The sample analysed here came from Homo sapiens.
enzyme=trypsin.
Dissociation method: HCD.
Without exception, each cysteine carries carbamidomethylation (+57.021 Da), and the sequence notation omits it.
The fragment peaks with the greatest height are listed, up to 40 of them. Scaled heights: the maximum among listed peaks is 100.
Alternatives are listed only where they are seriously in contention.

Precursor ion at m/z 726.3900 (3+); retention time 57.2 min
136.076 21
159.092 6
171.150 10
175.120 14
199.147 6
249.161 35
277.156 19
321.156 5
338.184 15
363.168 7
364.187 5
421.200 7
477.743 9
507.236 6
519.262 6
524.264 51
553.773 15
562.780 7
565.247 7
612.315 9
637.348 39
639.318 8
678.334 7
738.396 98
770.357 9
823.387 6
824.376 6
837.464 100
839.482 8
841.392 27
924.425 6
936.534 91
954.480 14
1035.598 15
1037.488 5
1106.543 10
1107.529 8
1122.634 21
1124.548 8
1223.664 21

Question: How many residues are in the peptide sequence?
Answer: 18 residues.

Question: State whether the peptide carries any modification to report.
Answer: No, none.

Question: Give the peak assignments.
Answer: 136.08 = immonium Y, 159.09 = immonium W, 171.15 = internal-VV-CO, 175.12 = y1, 199.15 = internal-VV, 249.16 = a2, 277.16 = b2, 321.16 = y2-NH3, 338.18 = y2, 363.17 = internal-SFQ, 364.19 = b3, 507.24 = y3-NH3, 524.26 = y3, 637.35 = y4, 639.32 = b5, 738.40 = y5, 770.36 = b6, 823.39 = b7-H2O, 824.38 = b7-NH3, 837.46 = y6, 841.39 = b7, 936.53 = y7, 954.48 = b8, 1035.60 = y8, 1122.63 = y9, 1124.55 = b10-H2O

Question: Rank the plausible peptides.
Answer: IYSFQMALTSVVVTLWYR
Confidence: 0.99

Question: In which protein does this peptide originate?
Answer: Cyclin-dependent kinase 6 (CDK6, Q00534), residues 169 to 186.

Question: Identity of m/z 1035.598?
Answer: At m/z 1035.598: y8, corresponding to the last 8 residues (VVVTLWYR), charge 1+.

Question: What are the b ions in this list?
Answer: b2, b3, b5, b6, b7 and b8.